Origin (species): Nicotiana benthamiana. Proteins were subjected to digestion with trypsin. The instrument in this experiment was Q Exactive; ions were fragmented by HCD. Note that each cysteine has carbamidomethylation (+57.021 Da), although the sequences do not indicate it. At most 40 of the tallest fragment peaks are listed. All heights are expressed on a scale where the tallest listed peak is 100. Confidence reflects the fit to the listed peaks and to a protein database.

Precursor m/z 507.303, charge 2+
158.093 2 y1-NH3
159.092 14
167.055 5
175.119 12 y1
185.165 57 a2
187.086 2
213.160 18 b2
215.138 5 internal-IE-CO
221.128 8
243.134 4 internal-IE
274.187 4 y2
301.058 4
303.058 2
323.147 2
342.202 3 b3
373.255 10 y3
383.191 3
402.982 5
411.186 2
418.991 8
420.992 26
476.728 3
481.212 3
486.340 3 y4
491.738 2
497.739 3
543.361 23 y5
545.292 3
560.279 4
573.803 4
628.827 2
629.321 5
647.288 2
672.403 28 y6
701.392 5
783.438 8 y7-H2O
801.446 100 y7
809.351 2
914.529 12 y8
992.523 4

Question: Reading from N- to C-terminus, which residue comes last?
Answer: That is arginine (R).

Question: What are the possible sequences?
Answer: VIEEGIVVR
Reliability: near certain

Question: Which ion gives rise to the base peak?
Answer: m/z 801.446: y7, the last 7 residues (EEGIVVR), charge 1+.